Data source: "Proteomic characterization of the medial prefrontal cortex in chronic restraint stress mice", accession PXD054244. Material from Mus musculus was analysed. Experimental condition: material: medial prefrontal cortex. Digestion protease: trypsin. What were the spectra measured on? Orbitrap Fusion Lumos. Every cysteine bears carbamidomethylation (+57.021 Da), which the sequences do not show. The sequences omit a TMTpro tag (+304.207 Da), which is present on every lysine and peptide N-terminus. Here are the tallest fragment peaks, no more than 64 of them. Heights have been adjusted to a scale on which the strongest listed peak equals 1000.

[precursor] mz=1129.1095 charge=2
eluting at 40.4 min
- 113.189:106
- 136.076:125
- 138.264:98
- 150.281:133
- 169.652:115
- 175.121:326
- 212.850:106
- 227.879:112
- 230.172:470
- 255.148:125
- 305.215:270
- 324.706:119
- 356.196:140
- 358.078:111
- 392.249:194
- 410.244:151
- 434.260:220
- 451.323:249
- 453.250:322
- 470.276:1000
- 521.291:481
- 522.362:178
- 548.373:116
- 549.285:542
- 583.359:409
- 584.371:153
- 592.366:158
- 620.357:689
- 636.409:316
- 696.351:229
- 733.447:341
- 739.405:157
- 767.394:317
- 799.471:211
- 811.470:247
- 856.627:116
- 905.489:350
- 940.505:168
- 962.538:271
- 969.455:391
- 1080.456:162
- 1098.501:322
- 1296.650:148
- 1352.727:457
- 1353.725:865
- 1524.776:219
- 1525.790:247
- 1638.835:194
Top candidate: SEVIGDGNQIEVEIPPTR
Posterior probability: 0.99
Competing matches: none
Modified residues: only the fixed ones; Molecular formula: C91[13C]7H162N24[15N]2O34; Precursor error: +5.4 ppm; Share of listed intensity explained: 46%; Bonds covered: 10 of 17; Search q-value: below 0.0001; Protein's organism: Mus musculus
Identified fragments:
y1 175.121
whole tag 305.215
y3-NH3 356.196
b1 392.249
y4-NH3 453.250
y4 470.276
b2 521.291
y5 583.359
a3 592.366
b3 620.357
b4 733.447
y7 811.470
b6 905.489
y8 940.505
y12 1352.727
y14 1524.776
y14 isotope 1525.790